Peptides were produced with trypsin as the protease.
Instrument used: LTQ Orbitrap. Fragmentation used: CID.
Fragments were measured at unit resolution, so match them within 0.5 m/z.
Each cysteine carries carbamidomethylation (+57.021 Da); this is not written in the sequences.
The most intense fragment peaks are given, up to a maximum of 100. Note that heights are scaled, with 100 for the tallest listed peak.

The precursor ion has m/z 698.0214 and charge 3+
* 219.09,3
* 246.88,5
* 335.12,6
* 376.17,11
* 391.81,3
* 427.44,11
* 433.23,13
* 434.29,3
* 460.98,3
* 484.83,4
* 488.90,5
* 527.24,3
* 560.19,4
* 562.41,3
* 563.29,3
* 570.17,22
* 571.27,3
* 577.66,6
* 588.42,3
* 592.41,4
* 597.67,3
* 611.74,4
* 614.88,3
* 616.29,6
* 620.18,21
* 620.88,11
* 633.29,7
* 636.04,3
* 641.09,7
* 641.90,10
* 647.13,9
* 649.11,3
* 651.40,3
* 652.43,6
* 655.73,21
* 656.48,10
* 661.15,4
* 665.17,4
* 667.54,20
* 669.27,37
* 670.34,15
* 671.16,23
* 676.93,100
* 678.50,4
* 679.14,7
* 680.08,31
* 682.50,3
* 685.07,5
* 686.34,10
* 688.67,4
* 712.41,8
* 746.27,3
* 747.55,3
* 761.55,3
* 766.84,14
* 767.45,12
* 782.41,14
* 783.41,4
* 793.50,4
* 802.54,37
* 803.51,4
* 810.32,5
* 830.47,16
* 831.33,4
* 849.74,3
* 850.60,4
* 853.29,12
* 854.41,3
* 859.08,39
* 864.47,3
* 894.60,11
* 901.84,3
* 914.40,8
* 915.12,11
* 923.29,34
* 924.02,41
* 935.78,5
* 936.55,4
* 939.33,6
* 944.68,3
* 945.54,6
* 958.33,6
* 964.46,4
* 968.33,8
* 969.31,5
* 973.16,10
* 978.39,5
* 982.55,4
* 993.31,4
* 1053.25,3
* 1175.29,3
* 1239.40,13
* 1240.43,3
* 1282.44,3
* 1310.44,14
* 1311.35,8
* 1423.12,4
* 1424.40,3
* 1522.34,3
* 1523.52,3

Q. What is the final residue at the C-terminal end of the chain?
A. K = lysine.

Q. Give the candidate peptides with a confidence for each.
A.
1. M(+15.99)VEIAHLENADAIVHGATGK (confidence 0.99)

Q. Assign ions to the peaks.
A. 219.09 (a2), 246.88 (b2), 376.17 (y4), 427.44 (y9 2+), 433.23 (y5), 434.29 (y5 iso1), 484.83 (y10 2+), 560.19 (b5), 570.17 (y6), 571.27 (y6 iso1), 620.18 (b11 2+), 641.90 (y13 2+), 647.13 (b12-H2O 2+ or b12-NH3 2+), 655.73 (b12 2+), 669.27 (y7), 670.34 (y7 iso1), 712.41 (b13 2+), 766.84 (y15 2+), 782.41 (y8), 783.41 (y8 iso1), 802.54 (y16 2+), 810.32 (b7), 830.47 (b15 2+), 853.29 (y9), 854.41 (y9 iso1), 859.08 (y17 2+ or b16 2+), 894.60 (b17 2+), 923.29 (y18 2+), 939.33 (b8), 968.33 (y10), 969.31 (y10 iso1), 973.16 (y19 2+), 1239.40 (b11), 1240.43 (b11 iso1), 1310.44 (b12), 1311.35 (b12 iso1)

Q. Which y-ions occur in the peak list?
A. y4, y5, y6, y7, y8, y9, y10, y13, y15, y16, y18 and y19.